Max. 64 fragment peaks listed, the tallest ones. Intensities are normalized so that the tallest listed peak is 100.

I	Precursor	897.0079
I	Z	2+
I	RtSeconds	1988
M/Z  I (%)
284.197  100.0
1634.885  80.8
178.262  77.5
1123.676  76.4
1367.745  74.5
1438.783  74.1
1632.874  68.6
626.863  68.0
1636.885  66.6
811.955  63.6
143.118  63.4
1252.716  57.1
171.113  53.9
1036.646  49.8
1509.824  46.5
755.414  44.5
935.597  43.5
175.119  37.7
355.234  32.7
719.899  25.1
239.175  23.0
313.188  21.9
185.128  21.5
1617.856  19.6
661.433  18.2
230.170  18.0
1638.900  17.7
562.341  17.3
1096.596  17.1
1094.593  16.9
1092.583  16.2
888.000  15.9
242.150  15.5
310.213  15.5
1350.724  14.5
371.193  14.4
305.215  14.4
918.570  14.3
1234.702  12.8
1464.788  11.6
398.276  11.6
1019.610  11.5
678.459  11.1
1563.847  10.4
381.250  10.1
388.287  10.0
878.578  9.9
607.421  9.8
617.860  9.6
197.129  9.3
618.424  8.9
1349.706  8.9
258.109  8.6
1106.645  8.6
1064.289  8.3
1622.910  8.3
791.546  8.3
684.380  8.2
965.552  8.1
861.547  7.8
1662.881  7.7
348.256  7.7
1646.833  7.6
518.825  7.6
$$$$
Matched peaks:
175.119 → y1
607.421 → y2
678.459 → y3
791.546 → y4
878.578 → y5
935.597 → y6
1036.646 → y7
518.825 → y7++
1123.676 → y8
562.341 → y8++
1252.716 → y9
626.863 → y9++
1367.745 → y10
684.380 → y10++
1438.783 → y11
719.899 → y11++
1509.824 → y12
755.414 → y12++
1622.910 → y13
811.955 → y13++
171.113 → b2
284.197 → b3
355.234 → b4
661.433 → y3-NH3
861.547 → y5-NH3
918.570 → y6-NH3
1019.610 → y7-NH3
1106.645 → y8-NH3
1234.702 → y9-H2O
617.860 → y9-H2O++
1350.724 → y10-NH3
143.118 → a2
888.000 → precursor-H2O++
185.128 → internal LA
258.109 → internal AAD
371.193 → internal LAAD
305.215 → tag ion
Match: GILAADESTGSIAK(tmtpro)R, probability 99%
Chemical formula: C70[13C]7H134N20[15N]2O26 | Calculated mass: 1792.0015 Da | Matched intensity: 66% | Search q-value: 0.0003

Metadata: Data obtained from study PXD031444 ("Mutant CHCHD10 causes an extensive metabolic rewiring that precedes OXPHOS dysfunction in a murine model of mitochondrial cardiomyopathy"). Biological source: Mus musculus. Sample details: material: heart. Digestion of the proteins employed trypsin. Tandem mass spectra were obtained on Orbitrap Fusion Lumos by means of HCD fragmentation.